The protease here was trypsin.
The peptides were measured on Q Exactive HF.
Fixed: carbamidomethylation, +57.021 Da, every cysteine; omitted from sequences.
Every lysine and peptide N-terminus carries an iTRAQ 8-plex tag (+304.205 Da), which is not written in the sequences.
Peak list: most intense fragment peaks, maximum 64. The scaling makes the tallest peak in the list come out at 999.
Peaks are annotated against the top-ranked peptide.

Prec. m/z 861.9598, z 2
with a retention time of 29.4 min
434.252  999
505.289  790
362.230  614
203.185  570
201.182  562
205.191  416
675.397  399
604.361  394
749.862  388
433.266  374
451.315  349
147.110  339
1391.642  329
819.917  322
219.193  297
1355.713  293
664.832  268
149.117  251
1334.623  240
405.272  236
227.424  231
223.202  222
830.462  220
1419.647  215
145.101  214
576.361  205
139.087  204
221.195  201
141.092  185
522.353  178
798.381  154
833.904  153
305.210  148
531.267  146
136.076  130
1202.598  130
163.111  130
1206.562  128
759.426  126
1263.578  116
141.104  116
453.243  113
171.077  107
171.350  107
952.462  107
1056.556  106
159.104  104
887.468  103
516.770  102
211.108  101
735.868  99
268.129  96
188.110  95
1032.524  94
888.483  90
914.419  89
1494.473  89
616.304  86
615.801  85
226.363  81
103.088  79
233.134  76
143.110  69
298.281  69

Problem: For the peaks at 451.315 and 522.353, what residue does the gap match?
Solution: The spacing of 71.038 matches alanine (A), whose residue mass is 71.037.

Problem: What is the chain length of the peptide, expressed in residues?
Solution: The peptide is 10 residues long.

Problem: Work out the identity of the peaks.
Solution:
y1 +K	451.32
y2 +A	522.35
b1 +E	434.25
b2 +A	505.29
b3 +V	604.36
b4 +A	675.40
b6-CH4SO	887.47
a3	576.36
imm Y	136.08
tag ion	305.21

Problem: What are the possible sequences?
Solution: EAVAM(ox)ESYAK - 0.99

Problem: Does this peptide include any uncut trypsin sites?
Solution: It has none.

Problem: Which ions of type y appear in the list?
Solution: y1 and y2.

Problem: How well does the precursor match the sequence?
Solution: Compared with the calculated m/z (861.9632), the error amounts to -4.0 ppm.

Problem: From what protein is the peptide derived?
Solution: T-complex protein 1 subunit beta (CCT2, A0A452G4D6), residues 432 to 441 (shared; other genes: 3).